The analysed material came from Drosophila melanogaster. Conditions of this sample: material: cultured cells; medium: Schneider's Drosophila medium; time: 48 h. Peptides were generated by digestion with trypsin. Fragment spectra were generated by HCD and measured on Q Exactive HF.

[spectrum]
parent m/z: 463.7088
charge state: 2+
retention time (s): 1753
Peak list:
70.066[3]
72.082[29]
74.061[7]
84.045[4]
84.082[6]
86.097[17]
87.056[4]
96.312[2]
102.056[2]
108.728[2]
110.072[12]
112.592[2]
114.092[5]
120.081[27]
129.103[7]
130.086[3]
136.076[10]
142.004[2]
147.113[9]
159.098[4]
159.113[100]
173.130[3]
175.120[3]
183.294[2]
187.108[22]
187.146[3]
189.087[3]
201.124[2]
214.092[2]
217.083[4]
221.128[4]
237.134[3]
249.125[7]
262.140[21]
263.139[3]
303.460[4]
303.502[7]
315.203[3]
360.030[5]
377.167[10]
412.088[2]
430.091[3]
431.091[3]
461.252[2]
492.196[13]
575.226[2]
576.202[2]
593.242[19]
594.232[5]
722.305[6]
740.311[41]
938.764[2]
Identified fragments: 147.113 -> y1 +K | 262.140 -> y2 +D | 377.167 -> y3 +D | 492.196 -> y4 +D | 593.242 -> y5 +T | 740.311 -> y6 +F | 187.108 -> b2 +SV | 129.103 -> y1-H2O | 130.086 -> y1-NH3 | 575.226 -> y5-H2O | 722.305 -> y6-H2O | 159.113 -> a2 | 189.087 -> internal TD-CO | 217.083 -> internal TD | 221.128 -> internal FT-CO | 249.125 -> internal FT | 72.082 -> V immonium | 74.061 -> T immonium | 84.082 -> K-NH3 immonium | 120.081 -> F immonium
Leading candidate: SVFTDDDK
P(correct): 99%
Cleavages seen: 6 of 7 | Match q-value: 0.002 | Measured neutral mass: 925.403 Da | Order not fixed by the main ion series: S1-V2